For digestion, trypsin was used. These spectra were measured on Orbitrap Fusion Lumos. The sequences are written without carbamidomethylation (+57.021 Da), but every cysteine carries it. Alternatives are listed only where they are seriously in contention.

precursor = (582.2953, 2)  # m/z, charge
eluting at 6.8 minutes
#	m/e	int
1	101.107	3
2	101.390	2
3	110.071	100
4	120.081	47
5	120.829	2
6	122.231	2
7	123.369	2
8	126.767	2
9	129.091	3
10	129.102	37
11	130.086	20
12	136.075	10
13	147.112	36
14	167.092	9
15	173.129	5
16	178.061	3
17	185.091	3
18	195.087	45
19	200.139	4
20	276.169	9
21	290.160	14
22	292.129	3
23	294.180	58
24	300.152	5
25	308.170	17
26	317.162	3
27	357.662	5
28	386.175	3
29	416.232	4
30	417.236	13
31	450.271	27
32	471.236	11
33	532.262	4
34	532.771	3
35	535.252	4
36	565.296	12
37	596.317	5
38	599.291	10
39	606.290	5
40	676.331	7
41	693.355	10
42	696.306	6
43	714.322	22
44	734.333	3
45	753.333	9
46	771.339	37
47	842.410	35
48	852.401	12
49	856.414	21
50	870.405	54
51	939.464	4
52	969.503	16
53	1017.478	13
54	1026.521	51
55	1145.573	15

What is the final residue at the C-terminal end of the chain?
That is lysine (K).

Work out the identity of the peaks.
y1 (147.11) | y2 (294.18) | y4 (450.27) | y5 (565.30) | y6 (693.36) | y7 (856.41) | y8 (969.50) | y9 (1026.52) | b2 (195.09) | b3 (308.17) | b4 (471.24) | b5 (599.29) | b5^2 (300.15) | b6 (714.32) | b6^2 (357.66) | b7 (771.34) | b7^2 (386.18) | b8 (870.41) | b9 (1017.48) | y1-H2O (129.10) | y1-NH3 (130.09) | y2-H2O (276.17) | y6-NH3 (676.33) | b3-H2O (290.16) | b6-H2O (696.31) | b7-H2O (753.33) | b8-H2O (852.40) | a2 (167.09) | a8 (842.41) | int. YQ (292.13) | immonium K (101.11) | immonium H (110.07) | immonium F (120.08) | immonium Y (136.08)

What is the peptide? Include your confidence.
HGLYQDGVFK (confidence 99%)

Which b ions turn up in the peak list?
b2, b3, b4, b5, b6, b7, b8 and b9.

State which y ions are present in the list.
y1, y2, y4, y5, y6, y7, y8 and y9.

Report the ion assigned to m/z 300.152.
Ion: b5^2. m/z: 300.152. Corresponds to the first 5 residues (HGLYQ), charge 2+.